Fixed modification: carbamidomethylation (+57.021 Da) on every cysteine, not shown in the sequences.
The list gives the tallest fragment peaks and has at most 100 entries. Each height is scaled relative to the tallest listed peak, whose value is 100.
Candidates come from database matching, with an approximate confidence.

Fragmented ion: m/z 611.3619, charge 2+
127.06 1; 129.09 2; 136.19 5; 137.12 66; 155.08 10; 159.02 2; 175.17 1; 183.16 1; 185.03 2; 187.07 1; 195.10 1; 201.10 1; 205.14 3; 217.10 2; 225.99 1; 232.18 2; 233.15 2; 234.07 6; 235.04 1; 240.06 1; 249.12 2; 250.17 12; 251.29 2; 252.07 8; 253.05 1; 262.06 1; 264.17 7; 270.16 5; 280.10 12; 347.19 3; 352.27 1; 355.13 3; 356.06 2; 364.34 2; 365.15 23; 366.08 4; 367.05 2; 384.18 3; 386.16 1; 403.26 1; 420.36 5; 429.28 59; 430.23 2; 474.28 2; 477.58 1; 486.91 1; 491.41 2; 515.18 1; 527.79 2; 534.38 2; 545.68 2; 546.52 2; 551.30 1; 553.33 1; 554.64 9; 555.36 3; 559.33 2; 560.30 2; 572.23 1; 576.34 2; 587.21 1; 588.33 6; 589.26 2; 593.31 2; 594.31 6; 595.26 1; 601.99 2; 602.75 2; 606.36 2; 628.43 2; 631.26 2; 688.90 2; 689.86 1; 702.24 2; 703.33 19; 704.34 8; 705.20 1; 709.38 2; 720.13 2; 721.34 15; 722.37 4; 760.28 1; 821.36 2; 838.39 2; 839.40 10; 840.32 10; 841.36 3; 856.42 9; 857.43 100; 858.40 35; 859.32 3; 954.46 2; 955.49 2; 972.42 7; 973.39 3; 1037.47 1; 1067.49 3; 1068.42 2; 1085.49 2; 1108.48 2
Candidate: IK(+8.01)DPR(+10.01)PLNDK(+8.01) (99%)
Modified residues: a heavy SILAC label on K2, a heavy SILAC label on R5 and a heavy SILAC label on K10; Molecular formula: C34[13C]18H90N8[15N]8O16; Calculated monoisotopic mass: 1220.7087 Da; Backbone bonds with an ion: 7 of 9; From protein: Kinetochore protein NDC80 homolog (NDC80, O14777); Position in protein: 80-89; Protein's organism: Homo sapiens
Ions assigned: 155.08 -> y1 +K(+8.01) | 270.16 -> y2 +D | 384.18 -> y3 +N | 594.31 -> y5 +PL | 857.43 -> y7 +PR(+10.01) | 429.28 -> y7++ | 972.42 -> y8 +D | 554.64 -> y9++ +K(+8.01) | 250.17 -> b2 +IK(+8.01) | 365.15 -> b3 +D | 838.39 -> b7 | 1067.49 -> b9 +ND | 137.12 -> y1-H2O | 252.07 -> y2-H2O | 839.40 -> y7-H2O | 954.46 -> y8-H2O | 347.19 -> b3-H2O | 595.26 -> y5 M+1 | 858.40 -> y7 M+1 | 973.39 -> y8 M+1 | 1068.42 -> b9 M+1

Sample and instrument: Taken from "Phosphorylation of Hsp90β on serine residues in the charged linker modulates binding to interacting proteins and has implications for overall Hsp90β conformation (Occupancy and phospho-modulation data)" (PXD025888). The sample was taken from Homo sapiens. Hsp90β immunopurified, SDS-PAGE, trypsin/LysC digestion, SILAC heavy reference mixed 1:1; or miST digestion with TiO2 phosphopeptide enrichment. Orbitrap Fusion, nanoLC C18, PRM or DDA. Instrument used: Orbitrap Fusion. The fragment scans are low resolution (about ±0.5 m/z).